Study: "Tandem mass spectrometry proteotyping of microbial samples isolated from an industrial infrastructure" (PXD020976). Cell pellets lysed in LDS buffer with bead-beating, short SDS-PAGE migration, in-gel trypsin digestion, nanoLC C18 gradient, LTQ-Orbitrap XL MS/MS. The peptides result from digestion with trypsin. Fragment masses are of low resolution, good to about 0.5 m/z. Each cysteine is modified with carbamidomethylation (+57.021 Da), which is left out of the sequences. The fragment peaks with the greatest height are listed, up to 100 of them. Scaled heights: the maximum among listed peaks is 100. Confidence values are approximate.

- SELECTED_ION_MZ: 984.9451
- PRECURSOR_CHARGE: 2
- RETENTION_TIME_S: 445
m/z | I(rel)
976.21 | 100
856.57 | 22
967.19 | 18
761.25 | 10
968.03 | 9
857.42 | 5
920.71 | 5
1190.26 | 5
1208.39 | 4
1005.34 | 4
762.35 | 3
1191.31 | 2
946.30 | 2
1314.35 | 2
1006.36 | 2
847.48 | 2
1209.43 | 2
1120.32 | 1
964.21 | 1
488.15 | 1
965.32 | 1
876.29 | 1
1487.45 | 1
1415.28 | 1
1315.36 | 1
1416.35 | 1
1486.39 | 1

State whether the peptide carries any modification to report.
No reportable modification.

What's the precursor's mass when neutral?
Take the m/z, subtract 1.00728, multiply what remains by 2, and you get 1967.876 Da.

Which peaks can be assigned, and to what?
- 488.15: y(4)
- 761.25: y(6)
- 876.29: y(7)
- 1005.34: y(8)
- 856.57: y(15)^2
- 920.71: y(16)^2
- 1208.39: b(11)
- 946.30: b(9)-H2O
- 1190.26: b(11)-H2O
- 976.21: p-H2O^2
- 762.35: y(6)+i
- 1006.36: y(8)+i
- 1209.43: b(11)+i

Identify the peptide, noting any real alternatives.
EKPQATGHDEDSWAQNR
Match confidence: secure

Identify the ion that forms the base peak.
The identity of the m/z 976.21 peak is p-H2O^2: the whole peptide after loss of water.